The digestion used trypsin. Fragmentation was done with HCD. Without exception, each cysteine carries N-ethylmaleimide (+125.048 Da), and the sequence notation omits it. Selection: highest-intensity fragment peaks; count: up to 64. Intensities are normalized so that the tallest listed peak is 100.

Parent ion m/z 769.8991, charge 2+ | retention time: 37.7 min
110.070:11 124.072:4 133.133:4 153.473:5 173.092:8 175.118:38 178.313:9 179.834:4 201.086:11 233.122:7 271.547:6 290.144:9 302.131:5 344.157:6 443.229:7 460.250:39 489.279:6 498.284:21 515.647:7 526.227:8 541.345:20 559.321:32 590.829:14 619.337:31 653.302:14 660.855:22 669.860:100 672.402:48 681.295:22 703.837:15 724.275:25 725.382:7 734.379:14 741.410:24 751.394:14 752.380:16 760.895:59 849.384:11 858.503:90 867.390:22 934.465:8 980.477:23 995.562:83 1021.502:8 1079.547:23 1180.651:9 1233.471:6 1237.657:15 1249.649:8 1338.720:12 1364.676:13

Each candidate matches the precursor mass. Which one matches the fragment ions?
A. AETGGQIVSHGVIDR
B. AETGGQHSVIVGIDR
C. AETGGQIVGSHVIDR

Answer: B
Match counts for b and y ions: 17 for A, 23 for B and 15 for C.

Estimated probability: 0.99
Fragment annotation:
110.070,H immonium
173.092,a(2)
175.118,y(1)
201.086,b(2)
290.144,y(2)
302.131,b(3)
344.157,int(TGGQ)
443.229,y(4)-NH3
460.250,y(4)
489.279,y(9)-H2O^2+
498.284,y(9)^2+
526.227,b(6)-H2O
559.321,y(5)
590.829,y(11)^2+
619.337,y(12)^2+
653.302,a(7)
660.855,y(13)-H2O^2+
669.860,y(13)^2+
672.402,y(6)
681.295,b(7)
725.382,y(14)-H2O^2+
734.379,y(14)^2+
760.895,precursor-H2O^2+
849.384,b(9)-H2O
858.503,y(8)
867.390,b(9)
980.477,b(10)
995.562,y(9)
1079.547,b(11)
1180.651,y(11)
1237.657,y(12)
1249.649,b(13)
1338.720,y(13)
1364.676,b(14)